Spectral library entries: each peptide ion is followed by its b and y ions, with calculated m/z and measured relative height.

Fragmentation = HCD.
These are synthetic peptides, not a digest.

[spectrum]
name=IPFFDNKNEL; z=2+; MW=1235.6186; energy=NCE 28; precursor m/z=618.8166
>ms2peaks
1123.542, 15 (y9)
1105.531, 2 (b9)
1026.489, 23 (y8)
976.489, 2 (b8)
879.421, 23 (y7)
862.446, 7 (b7)
734.351, 3 (b6)
732.352, 10 (y6)
620.308, 3 (b5)
617.325, 7 (y5)
562.275, 100 (y9^2)
553.269, 16 (b9^2)
513.748, 3 (y8^2)
505.281, 1 (b4)
503.282, 2 (y4)
375.187, 2 (y3)
358.213, 4 (b3)
261.145, 1 (y2)
211.144, 11 (b2)
132.102, 2 (y1)

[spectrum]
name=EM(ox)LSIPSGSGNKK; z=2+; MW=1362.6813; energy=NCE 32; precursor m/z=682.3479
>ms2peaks
1087.611, 12 (y11)
974.527, 14 (y10)
887.495, 9 (y9)
774.410, 100 (y8)
677.358, 5 (y7)
617.827, 1 (y12^2)
590.326, 5 (y6)
533.304, 1 (y5)
477.201, 5 (b4)
446.272, 2 (y4)
390.169, 7 (b3)
387.709, 4 (y8^2)
277.085, 19 (b2)
275.208, 1 (y2)

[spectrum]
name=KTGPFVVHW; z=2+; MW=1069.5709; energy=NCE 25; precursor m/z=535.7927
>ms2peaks
942.483, 72 (y8)
866.488, 39 (b8)
841.436, 57 (y7)
784.414, 11 (y6)
729.429, 64 (b7)
687.361, 3 (y5)
630.361, 13 (b6)
540.293, 5 (y4)
531.293, 3 (b5)
471.745, 3 (y8^2)
441.224, 19 (y3)
433.748, 100 (b8^2)
421.221, 3 (y7^2)
392.711, 5 (y6^2)
342.156, 68 (y2)
287.171, 3 (b3)
230.150, 18 (b2)
205.097, 34 (y1)

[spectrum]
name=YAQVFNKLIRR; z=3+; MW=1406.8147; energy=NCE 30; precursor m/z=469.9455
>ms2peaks
622.883, 82 (y10^2)
587.364, 100 (y9^2)
523.335, 48 (y8^2)
473.801, 33 (y7^2)
444.304, 1 (y3)
400.267, 4 (y6^2)
363.166, 6 (b3)
343.245, 1 (y5^2)
331.220, 1 (y2)
235.108, 20 (b2)
175.119, 13 (y1)